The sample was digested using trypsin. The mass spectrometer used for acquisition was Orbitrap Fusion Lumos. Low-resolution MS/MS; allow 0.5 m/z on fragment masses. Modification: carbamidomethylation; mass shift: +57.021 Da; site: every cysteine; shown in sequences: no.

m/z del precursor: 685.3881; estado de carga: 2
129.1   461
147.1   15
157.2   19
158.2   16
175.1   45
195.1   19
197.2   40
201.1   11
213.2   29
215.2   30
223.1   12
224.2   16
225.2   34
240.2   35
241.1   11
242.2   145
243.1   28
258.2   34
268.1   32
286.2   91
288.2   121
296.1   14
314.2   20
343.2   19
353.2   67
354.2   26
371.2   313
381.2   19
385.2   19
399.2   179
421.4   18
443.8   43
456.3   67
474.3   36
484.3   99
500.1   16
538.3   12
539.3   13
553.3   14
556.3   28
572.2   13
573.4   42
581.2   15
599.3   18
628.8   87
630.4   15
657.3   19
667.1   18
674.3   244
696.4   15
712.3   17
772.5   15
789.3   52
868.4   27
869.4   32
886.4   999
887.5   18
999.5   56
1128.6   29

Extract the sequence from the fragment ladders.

The precursor ion (m/z 685.3881, charge 2+) has a neutral mass of 1368.762 Da.

Start at 19.018 (water plus a proton) and follow the y series from the C-terminus:
y1 175.1: +156.1 = R
y2 288.2: +113.1 = L/I
y(n) 474.3: +186.1 = a gap that may be W, or A + D, or E + G, or S + V (this step gives no order)
y(n) 573.4: +99.1 = V
y(n) 674.3: +100.9 = T
y(n) 789.3: +115.0 = D
y(n) 886.4: +97.1 = P
y(n) 999.5: +113.1 = L/I
y(n) 1128.6: +129.1 = E
What remains between the final y ion and the whole peptide (MH+)? 241.2 = a gap that may be K/Q + L/I (this step gives no order)

b series, N-terminal end first, starting from the mass of a proton (1.007):
b2 242.2: +241.2 = a gap that may be K/Q + L/I (this step gives no order)
b3 371.2: +129.0 = E
b4 484.3: +113.1 = L/I
b6 696.4: +212.1 = a gap that may be D + P, or L/I + V (this step gives no order)

Reading, N- to C-terminus: <gap 241.2>ELPDTV<gap 186.1>LR (unresolved stretches are given as masses). L is written for L/I.

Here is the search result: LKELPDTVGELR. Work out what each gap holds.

Gap 241.2 -> LK (241.179)
Gap 186.1 -> GE (186.064)
Its calculated mass is 1368.761 Da, and the precursor gives 1368.762.

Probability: 0.99
Fragment assignments: 886.4: y8, 371.2: b3, 674.3: y6, 399.2: y3-H2O or b7++, 242.2: b2, 288.2: y2, 484.3: b4, 628.8: y11++, 353.2: b3-H2O, 999.5: y9, 789.3: y7, 175.1: y1, 443.8: y8++, 573.4: y5, 474.3: y4, 225.2: b2-NH3, 869.4: y8-NH3, 1128.6: y10, 556.3: y5-NH3, 868.4: y8-H2O, 887.5: y8 isotope, 696.4: b6